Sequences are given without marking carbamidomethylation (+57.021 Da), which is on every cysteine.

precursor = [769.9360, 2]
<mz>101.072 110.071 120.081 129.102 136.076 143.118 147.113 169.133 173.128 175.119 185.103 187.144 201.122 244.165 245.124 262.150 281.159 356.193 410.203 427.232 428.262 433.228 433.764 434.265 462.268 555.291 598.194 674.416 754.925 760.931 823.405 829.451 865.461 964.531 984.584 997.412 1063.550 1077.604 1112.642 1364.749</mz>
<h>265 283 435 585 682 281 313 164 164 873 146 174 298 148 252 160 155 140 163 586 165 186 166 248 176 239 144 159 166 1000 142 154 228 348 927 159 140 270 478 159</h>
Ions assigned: 175.119 [y1], 262.150 [y2], 462.268 [y4], 674.416 [y6], 984.584 [y9], 1112.642 [y10], 185.103 [b1], 427.232 [b3], 555.291 [b4], 865.461 [b7], 433.228 [b7(2+)], 964.531 [b8], 1077.604 [b9], 1364.749 [b12], 245.124 [y2-NH3], 281.159 [b2-NH3], 410.203 [b3-NH3], 760.931 [p-H2O(2+)], 173.128 [IS-CO internal], 201.122 [IS internal], 101.072 [Imm-Q]
Possible peptides: {"(fo)-RLEQPNVVISLSR": "probable"}
Mods: formylation on the N-terminus
Molecular formula: C66H115N21O21
Calculated mass: 1537.8576 Da
Error: -0.1 ppm
Share of listed intensity explained: 61%
Bond coverage: 8 of 12

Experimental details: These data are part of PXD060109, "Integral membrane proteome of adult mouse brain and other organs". The sample comes from Mus musculus. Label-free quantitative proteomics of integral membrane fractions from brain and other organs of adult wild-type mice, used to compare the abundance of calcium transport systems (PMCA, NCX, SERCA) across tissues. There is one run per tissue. Experimental condition: genotype: wild type; material: spleen; extract: integral membrane fraction (carbonate-extracted); time: adult. Cleaved with trypsin.